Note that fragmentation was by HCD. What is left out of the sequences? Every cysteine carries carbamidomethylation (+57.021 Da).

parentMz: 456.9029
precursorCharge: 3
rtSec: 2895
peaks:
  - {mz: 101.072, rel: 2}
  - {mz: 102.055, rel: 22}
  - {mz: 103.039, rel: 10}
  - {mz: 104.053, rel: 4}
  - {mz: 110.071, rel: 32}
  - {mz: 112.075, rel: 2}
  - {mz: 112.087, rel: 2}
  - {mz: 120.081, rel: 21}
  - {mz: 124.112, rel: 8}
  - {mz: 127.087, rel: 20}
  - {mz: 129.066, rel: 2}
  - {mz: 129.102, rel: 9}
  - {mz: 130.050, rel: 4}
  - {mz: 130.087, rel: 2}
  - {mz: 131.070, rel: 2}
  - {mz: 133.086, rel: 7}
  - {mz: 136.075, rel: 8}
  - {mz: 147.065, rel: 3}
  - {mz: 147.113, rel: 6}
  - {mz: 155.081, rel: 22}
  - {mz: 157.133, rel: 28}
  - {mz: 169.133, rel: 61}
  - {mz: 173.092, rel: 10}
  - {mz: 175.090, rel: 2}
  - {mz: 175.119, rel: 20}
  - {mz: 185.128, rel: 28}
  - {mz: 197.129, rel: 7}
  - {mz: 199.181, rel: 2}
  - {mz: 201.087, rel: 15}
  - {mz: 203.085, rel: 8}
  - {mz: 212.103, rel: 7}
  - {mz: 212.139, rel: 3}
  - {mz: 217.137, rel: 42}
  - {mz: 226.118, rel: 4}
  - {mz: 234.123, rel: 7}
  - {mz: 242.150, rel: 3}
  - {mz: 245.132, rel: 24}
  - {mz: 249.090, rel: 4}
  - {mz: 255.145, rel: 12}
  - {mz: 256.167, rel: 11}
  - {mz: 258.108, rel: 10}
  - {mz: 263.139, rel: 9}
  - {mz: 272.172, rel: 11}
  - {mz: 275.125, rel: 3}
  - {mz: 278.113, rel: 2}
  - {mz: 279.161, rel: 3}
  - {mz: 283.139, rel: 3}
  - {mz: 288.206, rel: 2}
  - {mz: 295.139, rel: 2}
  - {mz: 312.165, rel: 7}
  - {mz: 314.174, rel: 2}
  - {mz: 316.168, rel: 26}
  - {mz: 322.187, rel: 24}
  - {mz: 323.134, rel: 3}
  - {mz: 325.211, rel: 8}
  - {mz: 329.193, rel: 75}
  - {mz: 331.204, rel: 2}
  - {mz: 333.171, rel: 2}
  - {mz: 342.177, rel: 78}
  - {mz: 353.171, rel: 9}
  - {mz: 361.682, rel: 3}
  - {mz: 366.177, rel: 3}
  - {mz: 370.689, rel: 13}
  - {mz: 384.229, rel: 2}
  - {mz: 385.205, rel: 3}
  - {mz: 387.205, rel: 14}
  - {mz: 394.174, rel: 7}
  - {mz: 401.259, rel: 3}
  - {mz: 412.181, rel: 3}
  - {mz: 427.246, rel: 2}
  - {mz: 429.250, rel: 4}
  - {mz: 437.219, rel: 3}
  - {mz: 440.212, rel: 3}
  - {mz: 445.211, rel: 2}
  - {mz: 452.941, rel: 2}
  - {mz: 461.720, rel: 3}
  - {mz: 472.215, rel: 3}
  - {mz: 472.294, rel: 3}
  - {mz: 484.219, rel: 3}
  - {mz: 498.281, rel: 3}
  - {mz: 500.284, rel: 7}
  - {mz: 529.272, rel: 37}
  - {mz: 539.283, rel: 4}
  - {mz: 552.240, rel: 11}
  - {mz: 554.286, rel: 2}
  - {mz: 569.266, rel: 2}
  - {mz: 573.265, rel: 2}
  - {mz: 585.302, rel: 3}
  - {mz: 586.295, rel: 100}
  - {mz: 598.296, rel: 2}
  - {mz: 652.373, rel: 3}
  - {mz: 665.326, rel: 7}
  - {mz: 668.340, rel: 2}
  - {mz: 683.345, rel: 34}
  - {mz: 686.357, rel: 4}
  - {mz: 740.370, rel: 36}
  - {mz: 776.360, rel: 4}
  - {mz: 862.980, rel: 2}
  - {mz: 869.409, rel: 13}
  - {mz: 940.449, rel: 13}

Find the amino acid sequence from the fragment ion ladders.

Precursor neutral mass is 1367.687 Da (m/z 456.9029, charge state 3+).

y-ion series, C-terminus onward, starting at 19.018 (water plus a proton):
y1 175.119: +156.101 = R
y2 272.172: +97.053 = P
y3 329.193: +57.021 = G
y5 529.272: +200.079 = possibly A + E (order not shown)
y6 586.295: +57.023 = G
y7 683.345: +97.050 = P
y8 740.370: +57.025 = G
y9 869.409: +129.039 = E
y10 940.449: +71.040 = A
Last y ion to MH+: 428.25 = an unassigned stretch

Starting from a proton (1.007), the b series reads from the N-terminus:
b2 245.132: +244.125 = possibly F + P, or L/I + M (order not shown)
b3 316.168: +71.036 = A
b4 429.250: +113.082 = L/I
b5 500.284: +71.034 = A
b? 686.357: +186.073 = possibly W, or A + D, or E + G (order not shown)

Result: {244.125}ALAEGPG{200.079}GPR, incomplete where a mass is shown. L is written for L/I.

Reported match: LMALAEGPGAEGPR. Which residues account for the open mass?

- LM: calculated 244.125, observed 244.125
- AE: calculated 200.080, observed 200.079
Whole peptide: calculated 1367.687 Da, measured 1367.687.

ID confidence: 99%
Peak labels:
  175.119 y1+
  272.172 y2+
  329.193 y3+
  529.272 y5+
  586.295 y6+
  683.345 y7+
  342.177 y7++
  740.370 y8+
  370.689 y8++
  869.409 y9+
  940.449 y10+
  245.132 b2+
  316.168 b3+
  429.250 b4+
  500.284 b5+
  686.357 b7+
  255.145 y2-NH3+
  312.165 y3-NH3+
  569.266 y6-NH3+
  333.171 y7-H2O++
  361.682 y8-H2O++
  461.720 y10-H2O++
  668.340 b7-H2O+
  217.137 a2+
  401.259 a4+
  472.294 a5+
  101.072 int. GA-CO
  127.087 int. GP-CO
  129.066 int. GA
  155.081 int. GP
  157.133 int. AL-CO
  173.092 int. AE-CO
  175.090 int. MA-CO
  185.128 int. AL
  201.087 int. AE
  203.085 int. MA
  212.103 int. GPG
  226.118 int. PGA
  256.167 int. ALA
  258.108 int. AEG
  283.139 int. GPGA
  314.174 int. LAE
  385.205 int. ALAE
  387.205 int. MALA
  412.181 int. PGAEG
  102.055 immonium E
  104.053 immonium M
  112.087 immonium R-NH3